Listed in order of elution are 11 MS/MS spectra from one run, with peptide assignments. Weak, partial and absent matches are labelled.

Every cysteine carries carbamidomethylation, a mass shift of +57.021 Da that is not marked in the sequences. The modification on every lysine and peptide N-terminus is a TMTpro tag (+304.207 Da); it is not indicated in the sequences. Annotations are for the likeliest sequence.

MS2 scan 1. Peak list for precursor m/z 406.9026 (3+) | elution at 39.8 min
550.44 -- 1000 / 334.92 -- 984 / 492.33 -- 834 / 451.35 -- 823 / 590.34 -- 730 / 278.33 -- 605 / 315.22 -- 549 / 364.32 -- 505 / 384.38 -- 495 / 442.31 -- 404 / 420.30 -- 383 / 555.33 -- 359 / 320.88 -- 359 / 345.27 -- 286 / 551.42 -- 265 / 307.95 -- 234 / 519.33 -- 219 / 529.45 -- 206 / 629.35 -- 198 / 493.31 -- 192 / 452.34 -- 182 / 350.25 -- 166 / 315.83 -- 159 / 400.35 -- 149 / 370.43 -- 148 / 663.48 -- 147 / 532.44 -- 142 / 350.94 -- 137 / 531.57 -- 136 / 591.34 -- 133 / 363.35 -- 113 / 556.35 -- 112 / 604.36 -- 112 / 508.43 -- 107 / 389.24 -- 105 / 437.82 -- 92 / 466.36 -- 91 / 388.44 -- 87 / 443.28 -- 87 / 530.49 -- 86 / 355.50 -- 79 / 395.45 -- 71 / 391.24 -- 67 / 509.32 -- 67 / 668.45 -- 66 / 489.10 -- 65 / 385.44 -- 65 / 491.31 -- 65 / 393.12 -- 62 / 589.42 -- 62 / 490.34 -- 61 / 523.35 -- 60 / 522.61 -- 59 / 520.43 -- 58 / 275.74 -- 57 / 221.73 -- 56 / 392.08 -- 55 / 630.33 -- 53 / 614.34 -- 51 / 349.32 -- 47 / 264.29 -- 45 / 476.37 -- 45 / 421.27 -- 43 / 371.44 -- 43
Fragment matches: 315.22 [y5 2+]; 345.27 [y3]; 350.94 [y6 2+]; 364.32 [b4 2+]; 400.35 [y7 2+]; 420.30 [b1]; 421.27 [b1 isotope]; 437.82 [b5 2+]; 466.36 [b6 2+]; 491.31 [a2]; 492.33 [y4]; 493.31 [y4 isotope]; 519.33 [b2]; 520.43 [b2 isotope]; 590.34 [b3]; 591.34 [b3 isotope]; 629.35 [y5]; 630.33 [y5 isotope]
Peptide call: DVAHFGIR, high, 99%
Chemical formula: C49[13C]7H88N14[15N]2O14; Taxon: Homo sapiens; Residues whose order the peaks leave open: I7-R8

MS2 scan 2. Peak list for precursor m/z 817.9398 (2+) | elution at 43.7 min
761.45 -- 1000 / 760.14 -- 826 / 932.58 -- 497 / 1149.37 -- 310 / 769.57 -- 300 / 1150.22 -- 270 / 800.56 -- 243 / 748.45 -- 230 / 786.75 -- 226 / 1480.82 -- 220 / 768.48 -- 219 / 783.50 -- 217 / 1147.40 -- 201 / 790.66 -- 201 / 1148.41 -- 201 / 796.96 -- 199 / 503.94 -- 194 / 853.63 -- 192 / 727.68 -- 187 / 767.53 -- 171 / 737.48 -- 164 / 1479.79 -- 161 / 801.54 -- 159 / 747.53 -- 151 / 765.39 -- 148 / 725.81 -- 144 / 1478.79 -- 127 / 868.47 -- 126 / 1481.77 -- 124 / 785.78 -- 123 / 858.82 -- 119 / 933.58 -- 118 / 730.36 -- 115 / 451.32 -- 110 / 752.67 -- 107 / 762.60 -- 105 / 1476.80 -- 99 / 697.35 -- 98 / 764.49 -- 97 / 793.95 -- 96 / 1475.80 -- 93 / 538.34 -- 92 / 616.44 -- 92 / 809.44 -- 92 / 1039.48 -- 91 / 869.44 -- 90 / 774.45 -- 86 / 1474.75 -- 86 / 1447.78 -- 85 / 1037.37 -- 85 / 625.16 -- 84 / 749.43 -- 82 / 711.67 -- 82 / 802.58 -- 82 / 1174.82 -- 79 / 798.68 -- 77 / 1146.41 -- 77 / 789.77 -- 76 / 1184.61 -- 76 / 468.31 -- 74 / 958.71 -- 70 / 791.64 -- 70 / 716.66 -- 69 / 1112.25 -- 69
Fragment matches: 451.32 [y1]; 468.31 [b1]; 767.53 [b4]; 868.47 [y4]; 869.44 [y4 isotope]; 1037.37 [b6-H2O]; 1184.61 [b7]
Peptide call: YALDCQEK, fairly high, 85%
Chemical formula: C59[13C]14H117N13[15N]4O22S; Taxon: Homo sapiens; Residues whose order the peaks leave open: A2-D4, C5-E7

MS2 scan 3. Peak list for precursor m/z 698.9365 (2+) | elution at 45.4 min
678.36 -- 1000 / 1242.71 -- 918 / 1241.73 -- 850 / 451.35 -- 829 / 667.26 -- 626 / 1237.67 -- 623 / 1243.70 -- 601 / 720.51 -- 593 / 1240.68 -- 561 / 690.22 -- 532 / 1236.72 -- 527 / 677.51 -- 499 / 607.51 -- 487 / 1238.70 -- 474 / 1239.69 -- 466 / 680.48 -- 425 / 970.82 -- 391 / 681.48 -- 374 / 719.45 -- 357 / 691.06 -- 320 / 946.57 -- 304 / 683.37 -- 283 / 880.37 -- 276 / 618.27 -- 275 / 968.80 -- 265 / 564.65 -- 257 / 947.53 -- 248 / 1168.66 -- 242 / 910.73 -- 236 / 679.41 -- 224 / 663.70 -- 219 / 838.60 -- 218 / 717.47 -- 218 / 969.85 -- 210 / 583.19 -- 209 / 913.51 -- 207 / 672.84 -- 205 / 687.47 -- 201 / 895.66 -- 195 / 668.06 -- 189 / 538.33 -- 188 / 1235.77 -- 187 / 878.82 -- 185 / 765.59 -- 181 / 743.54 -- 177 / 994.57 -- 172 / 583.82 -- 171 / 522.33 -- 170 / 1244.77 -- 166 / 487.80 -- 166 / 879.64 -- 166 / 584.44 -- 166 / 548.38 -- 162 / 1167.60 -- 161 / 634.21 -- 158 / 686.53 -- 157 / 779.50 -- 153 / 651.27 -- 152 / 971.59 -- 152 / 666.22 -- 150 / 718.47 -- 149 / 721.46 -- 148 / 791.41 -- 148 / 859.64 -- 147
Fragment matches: 451.35 [y1]; 522.33 [y2]; 618.27 [b3]; 680.48 [y4]; 690.22 [precursor-H2O 2+]; 717.47 [b4]; 779.50 [y5]; 946.57 [b7]
Peptide call: EALVSAAK, medium, 65%; or EAILQSK, very low, 20%

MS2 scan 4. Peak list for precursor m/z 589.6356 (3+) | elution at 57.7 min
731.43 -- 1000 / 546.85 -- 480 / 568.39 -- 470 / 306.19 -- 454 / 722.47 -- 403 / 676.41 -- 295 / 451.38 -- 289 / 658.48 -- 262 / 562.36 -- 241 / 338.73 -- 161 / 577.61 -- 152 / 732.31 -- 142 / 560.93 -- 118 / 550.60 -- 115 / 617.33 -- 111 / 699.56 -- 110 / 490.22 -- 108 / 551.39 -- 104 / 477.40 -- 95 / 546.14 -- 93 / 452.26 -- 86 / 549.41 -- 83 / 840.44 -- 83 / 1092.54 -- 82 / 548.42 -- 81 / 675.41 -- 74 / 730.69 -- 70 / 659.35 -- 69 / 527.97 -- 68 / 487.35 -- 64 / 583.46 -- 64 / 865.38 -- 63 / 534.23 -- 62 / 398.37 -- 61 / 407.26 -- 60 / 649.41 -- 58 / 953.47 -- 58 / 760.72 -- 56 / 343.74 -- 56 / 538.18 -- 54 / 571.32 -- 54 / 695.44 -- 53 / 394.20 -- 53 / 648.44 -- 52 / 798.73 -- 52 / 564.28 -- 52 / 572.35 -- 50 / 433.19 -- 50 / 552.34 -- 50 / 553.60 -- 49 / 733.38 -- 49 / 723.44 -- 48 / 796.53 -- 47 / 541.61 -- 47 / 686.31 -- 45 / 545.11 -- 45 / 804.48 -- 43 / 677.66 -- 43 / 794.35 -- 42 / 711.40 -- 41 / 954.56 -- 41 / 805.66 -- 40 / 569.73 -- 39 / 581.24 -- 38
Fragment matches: 306.19 [y2]; 433.19 [y7 2+]; 487.35 [b6 2+]; 534.23 [y4]; 549.41 [b2]; 560.93 [b7 2+]; 617.33 [b8 2+]; 658.48 [a3]; 675.41 [y11 2+]; 686.31 [b3]; 722.47 [b10-H2O 2+]; 731.43 [b10 2+]; 794.35 [y6]; 865.38 [y7]
Peptide call: IMHTDAM(+15.99)IIDMR, high, 99%
Chemical formula: C68[13C]7H128N18[15N]2O22S3; Taxon: Homo sapiens; Residues whose order the peaks leave open: T4-D5, I9-D10, M11-R12

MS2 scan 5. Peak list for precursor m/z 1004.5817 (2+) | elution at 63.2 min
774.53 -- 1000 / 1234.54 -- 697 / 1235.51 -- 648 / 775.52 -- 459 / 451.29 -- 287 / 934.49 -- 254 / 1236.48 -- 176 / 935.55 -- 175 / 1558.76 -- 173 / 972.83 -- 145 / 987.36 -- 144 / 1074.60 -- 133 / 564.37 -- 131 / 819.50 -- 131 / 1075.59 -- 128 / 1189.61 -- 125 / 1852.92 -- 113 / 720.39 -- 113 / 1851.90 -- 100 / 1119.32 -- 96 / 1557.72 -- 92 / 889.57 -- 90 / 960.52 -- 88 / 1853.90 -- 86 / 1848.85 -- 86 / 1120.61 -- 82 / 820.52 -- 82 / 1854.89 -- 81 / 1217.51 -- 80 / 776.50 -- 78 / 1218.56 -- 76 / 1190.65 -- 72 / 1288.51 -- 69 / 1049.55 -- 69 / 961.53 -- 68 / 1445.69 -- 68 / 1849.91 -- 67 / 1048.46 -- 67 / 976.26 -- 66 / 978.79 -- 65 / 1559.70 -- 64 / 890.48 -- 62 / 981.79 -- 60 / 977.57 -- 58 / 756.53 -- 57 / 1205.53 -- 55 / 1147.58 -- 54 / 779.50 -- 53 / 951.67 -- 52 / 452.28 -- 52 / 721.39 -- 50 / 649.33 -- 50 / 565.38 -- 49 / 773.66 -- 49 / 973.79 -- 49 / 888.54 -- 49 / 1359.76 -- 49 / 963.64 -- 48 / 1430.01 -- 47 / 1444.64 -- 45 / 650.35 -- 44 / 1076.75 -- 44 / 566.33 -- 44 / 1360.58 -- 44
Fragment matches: 451.29 [y1]; 452.28 [y1 isotope]; 564.37 [y2]; 565.38 [y2 isotope]; 649.33 [b4]; 720.39 [b5]; 721.39 [b5 isotope]; 756.53 [y4-H2O]; 774.53 [y4]; 775.52 [y4 isotope]; 819.50 [b6]; 820.52 [b6 isotope]; 889.57 [y5]; 890.48 [y5 isotope]; 934.49 [b7]; 935.55 [b7 isotope]; 960.52 [y6]; 961.53 [y6 isotope]; 1048.46 [b8]; 1074.60 [y7]; 1189.61 [y8]; 1190.65 [y8 isotope]; 1217.51 [b10-NH3]; 1218.56 [b10-NH3 isotope]; 1234.54 [b10]; 1235.51 [b10 isotope]; 1359.76 [y10]; 1360.58 [y10 isotope]; 1444.64 [b12]; 1557.72 [b13]
Peptide call: SGSLAVDNADPILK, high, 99%
Chemical formula: C76[13C]14H152N18[15N]4O28; Taxon: Homo sapiens; Residues whose order the peaks leave open: S1-L4, P11-I12

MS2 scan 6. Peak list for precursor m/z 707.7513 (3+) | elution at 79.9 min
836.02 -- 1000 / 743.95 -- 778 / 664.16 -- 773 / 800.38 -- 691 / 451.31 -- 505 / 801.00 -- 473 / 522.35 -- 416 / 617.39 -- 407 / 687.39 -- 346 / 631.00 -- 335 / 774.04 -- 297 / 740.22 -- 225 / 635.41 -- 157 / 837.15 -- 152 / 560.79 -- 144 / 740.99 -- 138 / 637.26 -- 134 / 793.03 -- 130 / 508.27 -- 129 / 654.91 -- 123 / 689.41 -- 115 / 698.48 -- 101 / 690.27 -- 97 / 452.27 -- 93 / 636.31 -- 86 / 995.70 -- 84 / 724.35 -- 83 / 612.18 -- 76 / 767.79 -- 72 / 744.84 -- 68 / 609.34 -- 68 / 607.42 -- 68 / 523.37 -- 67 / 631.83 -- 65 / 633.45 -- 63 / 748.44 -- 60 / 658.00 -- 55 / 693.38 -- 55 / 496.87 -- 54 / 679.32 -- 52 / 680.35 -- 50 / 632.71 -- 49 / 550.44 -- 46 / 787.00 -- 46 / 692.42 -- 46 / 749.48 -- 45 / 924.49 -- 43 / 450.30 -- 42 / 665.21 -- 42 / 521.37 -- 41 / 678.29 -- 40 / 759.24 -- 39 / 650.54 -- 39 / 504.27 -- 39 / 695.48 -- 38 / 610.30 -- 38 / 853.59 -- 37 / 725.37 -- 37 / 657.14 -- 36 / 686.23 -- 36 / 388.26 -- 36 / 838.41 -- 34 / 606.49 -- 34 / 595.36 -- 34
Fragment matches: 451.31 [y1]; 452.27 [y1 isotope]; 522.35 [y2]; 523.37 [y2 isotope]; 617.39 [y3-H2O]; 631.00 [b9 2+]; 635.41 [y3]; 636.31 [y3 isotope]; 687.39 [b10 2+]; 724.35 [y11 2+]; 743.95 [b11 2+]; 748.44 [y4]; 800.38 [b12 2+]; 836.02 [b13 2+]
Peptide call: EQLEAEGQALLLAK, fairly high, 90%
Chemical formula: C82[13C]14H163N19[15N]4O29; Taxon: Homo sapiens; Residues whose order the peaks leave open: E1-L3, E4-A9

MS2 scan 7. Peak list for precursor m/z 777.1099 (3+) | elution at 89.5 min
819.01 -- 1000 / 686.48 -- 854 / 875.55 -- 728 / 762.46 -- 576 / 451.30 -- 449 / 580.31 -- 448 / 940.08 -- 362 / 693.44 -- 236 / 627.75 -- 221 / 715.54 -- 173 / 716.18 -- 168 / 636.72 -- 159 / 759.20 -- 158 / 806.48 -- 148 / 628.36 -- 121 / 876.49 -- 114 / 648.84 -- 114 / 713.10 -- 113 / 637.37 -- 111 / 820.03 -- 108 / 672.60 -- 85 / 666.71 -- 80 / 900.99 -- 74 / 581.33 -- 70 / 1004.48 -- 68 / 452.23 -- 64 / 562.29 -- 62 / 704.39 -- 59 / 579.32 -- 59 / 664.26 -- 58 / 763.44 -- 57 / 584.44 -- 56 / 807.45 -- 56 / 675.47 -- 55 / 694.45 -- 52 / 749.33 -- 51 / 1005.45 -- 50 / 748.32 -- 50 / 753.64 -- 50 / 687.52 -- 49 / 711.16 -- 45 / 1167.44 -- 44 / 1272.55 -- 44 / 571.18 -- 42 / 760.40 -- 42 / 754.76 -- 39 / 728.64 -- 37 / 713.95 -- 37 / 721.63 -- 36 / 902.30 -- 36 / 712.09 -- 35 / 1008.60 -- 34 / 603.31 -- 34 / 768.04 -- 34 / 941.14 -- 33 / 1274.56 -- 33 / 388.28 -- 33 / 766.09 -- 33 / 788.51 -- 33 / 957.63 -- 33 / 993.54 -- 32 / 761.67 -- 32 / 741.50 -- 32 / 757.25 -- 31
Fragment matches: 451.30 [y1]; 452.23 [y1 isotope]; 562.29 [y2-H2O]; 580.31 [y2]; 581.33 [y2 isotope]; 584.44 [b8 2+]; 648.84 [b9 2+]; 675.47 [y3-H2O]; 693.44 [y3]; 694.45 [y3 isotope]; 713.10 [b10 2+]; 762.46 [b11 2+]; 788.51 [y4-H2O]; 806.48 [y4]; 807.45 [y4 isotope]; 819.01 [b12 2+]; 875.55 [b13 2+]; 940.08 [b14 2+]; 1004.48 [b7]; 1005.45 [b7 isotope]
Peptide call: ADIDATLYEQVILEK, fairly high, 90%
Chemical formula: C93[13C]14H175N19[15N]4O33; Taxon: Homo sapiens; Residues whose order the peaks leave open: A1-L7

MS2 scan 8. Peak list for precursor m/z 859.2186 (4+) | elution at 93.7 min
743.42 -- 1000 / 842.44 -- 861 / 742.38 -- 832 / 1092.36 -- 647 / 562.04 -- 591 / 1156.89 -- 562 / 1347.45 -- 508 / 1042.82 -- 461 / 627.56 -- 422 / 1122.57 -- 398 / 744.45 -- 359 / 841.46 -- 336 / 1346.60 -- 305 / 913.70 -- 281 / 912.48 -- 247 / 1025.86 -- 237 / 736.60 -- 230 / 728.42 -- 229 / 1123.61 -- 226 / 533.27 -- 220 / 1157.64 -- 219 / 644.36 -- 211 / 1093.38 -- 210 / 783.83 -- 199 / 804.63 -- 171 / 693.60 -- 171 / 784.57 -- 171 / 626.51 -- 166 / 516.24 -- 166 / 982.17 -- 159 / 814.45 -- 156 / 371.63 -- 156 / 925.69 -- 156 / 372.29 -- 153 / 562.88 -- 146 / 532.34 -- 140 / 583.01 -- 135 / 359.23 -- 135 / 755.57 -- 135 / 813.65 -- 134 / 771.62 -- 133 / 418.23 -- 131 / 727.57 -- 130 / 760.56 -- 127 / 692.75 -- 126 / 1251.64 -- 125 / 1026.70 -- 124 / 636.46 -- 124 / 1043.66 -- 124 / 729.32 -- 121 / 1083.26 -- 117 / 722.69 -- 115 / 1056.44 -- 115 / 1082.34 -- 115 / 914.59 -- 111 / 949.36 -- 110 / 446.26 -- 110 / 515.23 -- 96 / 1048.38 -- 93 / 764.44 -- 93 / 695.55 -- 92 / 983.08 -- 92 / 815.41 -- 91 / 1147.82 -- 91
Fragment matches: 359.23 [y3]; 446.26 [y4]; 516.24 [b3]; 562.04 [y11 2+]; 626.51 [y12 2+]; 644.36 [b4]; 742.38 [y7]; 743.42 [b5]; 744.45 [b5 isotope]; 804.63 [y15 2+]; 912.48 [y9]; 925.69 [y17 2+]; 982.17 [y18 2+]; 1025.86 [y19 2+]; 1042.82 [b18 2+]; 1082.34 [y20 2+]; 1083.26 [b19-H2O 2+]; 1092.36 [b19 2+]; 1122.57 [y11]; 1123.61 [y11 isotope]; 1147.82 [b20-H2O 2+]; 1156.89 [b20 2+]; 1251.64 [y12]; 1346.60 [b24 2+ or y26 2+]
Peptide call: GPGQVPTATSALSLELQEVEPLGLPQASPSR, fairly high, 90%
Chemical formula: C144[13C]7H250N38[15N]2O50; Taxon: Homo sapiens; Residues whose order the peaks leave open: G1-G3, P6-A11, E15-L16, Q17-E18, P21-L22, G23-L24, P25-A27, P29-R31

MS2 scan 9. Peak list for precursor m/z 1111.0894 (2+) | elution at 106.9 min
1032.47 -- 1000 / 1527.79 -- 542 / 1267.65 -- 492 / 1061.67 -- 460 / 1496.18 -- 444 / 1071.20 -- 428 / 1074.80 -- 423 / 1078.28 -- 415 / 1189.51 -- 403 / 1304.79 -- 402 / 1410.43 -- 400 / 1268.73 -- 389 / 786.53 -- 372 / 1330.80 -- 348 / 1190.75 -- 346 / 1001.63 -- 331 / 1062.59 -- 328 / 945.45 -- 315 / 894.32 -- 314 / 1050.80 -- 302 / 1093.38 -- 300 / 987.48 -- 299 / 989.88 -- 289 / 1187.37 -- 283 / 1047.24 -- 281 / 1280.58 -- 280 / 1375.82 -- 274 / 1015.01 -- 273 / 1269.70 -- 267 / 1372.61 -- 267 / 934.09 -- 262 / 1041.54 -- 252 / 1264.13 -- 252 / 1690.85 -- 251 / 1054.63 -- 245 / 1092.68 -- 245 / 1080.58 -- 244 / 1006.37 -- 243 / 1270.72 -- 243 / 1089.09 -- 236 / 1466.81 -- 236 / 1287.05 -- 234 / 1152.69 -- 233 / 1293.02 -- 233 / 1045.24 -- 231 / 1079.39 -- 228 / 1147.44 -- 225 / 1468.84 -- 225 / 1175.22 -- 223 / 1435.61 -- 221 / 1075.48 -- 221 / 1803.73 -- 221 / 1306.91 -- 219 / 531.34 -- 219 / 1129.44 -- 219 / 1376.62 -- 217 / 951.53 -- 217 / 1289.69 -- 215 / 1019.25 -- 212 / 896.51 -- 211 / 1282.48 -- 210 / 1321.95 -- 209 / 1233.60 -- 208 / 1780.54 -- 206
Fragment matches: 531.34 [b2]; 786.53 [b5]; 945.45 [y9]; 1032.47 [b7]; 1074.80 [y10]; 1129.44 [b8-H2O]; 1147.44 [b8]; 1189.51 [y11]; 1304.79 [y12]; 1375.82 [b10]; 1435.61 [y13]; 1690.85 [y16]; 1803.73 [y17]
Peptide call: LLAALMDDEVGSGEDLLR, fairly high, 90%
Chemical formula: C89[13C]7H162N22[15N]2O33S; Taxon: Homo sapiens; Residues whose order the peaks leave open: A3-L5, G11-R18

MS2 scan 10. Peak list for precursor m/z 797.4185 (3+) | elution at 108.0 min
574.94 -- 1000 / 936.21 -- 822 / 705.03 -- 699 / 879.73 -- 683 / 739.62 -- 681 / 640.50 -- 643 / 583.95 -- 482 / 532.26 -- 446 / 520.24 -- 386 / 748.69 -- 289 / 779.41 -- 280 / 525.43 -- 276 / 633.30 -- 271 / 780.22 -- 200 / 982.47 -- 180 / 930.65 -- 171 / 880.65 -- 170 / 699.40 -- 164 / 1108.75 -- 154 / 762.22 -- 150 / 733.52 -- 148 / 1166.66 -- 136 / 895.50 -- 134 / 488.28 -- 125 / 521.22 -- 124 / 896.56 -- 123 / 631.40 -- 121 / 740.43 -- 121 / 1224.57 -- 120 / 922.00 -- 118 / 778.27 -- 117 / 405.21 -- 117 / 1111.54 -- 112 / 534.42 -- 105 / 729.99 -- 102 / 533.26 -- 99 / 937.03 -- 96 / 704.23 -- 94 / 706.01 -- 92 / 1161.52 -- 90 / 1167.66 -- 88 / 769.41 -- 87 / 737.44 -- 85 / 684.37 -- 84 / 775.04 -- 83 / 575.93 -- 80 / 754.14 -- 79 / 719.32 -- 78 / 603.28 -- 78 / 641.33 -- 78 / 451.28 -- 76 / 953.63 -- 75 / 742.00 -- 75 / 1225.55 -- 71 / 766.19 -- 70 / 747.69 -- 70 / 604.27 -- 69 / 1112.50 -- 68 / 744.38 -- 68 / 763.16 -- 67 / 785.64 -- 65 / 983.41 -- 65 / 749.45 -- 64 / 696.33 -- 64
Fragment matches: 405.21 [y3]; 520.24 [y4]; 521.22 [y4 isotope]; 532.26 [b2]; 533.26 [b2 isotope]; 583.95 [b8 2+]; 631.40 [b9-H2O 2+]; 633.30 [y5]; 640.50 [b9 2+]; 705.03 [b10 2+]; 739.62 [b11-H2O 2+ or y13-H2O 2+]; 748.69 [b11 2+ or y13 2+]; 775.04 [y14-H2O 2+]; 879.73 [b13 2+]; 895.50 [y7 or b5]; 936.21 [b14 2+]; 982.47 [y8]; 983.41 [y8 isotope]; 1108.75 [b17 2+]; 1111.54 [y9]; 1112.50 [y9 isotope]; 1166.66 [b8]; 1167.66 [b8 isotope]; 1224.57 [y10]; 1225.55 [y10 isotope]
Peptide call: NLEYAATVLESVYIDETR, fairly high, 90%
Chemical formula: C100[13C]7H169N23[15N]2O36; Taxon: Homo sapiens; Residues whose order the peaks leave open: N1-L2, E3-V8, S11-Y13, E16-T17

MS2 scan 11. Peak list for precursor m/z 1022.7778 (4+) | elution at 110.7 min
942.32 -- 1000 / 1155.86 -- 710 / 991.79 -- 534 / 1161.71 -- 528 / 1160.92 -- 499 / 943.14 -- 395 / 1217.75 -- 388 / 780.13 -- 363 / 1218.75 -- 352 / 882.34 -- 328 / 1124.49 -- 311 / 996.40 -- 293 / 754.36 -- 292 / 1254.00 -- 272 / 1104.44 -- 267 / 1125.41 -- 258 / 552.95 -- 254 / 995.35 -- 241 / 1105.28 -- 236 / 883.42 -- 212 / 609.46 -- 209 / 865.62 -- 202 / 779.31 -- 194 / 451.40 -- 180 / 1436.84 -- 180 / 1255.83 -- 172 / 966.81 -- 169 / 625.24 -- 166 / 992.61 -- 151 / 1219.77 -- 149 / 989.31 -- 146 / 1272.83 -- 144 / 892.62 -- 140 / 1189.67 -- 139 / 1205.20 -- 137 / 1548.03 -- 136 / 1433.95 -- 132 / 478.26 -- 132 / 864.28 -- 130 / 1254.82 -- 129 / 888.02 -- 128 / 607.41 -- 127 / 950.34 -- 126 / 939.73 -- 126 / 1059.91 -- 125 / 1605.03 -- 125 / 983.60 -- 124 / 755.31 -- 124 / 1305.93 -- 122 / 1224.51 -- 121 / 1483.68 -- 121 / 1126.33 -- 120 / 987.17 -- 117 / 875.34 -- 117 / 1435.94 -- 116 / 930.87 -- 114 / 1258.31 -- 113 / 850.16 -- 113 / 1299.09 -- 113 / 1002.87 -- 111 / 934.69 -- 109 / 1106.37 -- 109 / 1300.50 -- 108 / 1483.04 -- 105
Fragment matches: 478.26 [y4]; 625.24 [y5]; 754.36 [y6]; 755.31 [y6 isotope]; 864.28 [y7-H2O]; 882.34 [y7]; 883.42 [y7 isotope]; 892.62 [b13 2+]; 942.32 [b14 2+]; 991.79 [b6]; 992.61 [b6 isotope]; 995.35 [y8]; 1104.44 [b7 or b17 2+]; 1124.49 [y9]; 1125.41 [y9 isotope]; 1160.92 [b18 2+]; 1217.75 [y21 2+ or b8]; 1224.51 [y32 3+]; 1254.00 [b20 2+]; 1483.04 [b24 2+]
Peptide call: LSELEDLLPSRPEVPNIIGETEEVELQEFDSTR, high, 99%
Chemical formula: C172[13C]7H288N42[15N]2O64; Taxon: Homo sapiens; Residues whose order the peaks leave open: S2-D6, L7-E13, P15-I18, G19-E20, T21-V24, D30-R33

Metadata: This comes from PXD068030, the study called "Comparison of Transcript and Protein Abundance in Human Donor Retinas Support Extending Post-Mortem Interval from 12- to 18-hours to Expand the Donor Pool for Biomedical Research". Sample species: Homo sapiens. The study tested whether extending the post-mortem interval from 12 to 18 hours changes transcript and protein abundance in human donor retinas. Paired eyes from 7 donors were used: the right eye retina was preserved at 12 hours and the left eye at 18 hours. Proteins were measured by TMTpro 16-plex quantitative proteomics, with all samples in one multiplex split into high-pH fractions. Sample details: material: retina (macular punch inferior to fovea); mixed in multiplex: post-mortem interval 12 h and 18 h, 7 donors; fraction: high pH fraction 25% acetonitrile. The protease used was trypsin. Instrument used: Orbitrap Eclipse. Fragmentation used: CID. Fragments were measured at unit resolution, so match them within 0.5 m/z.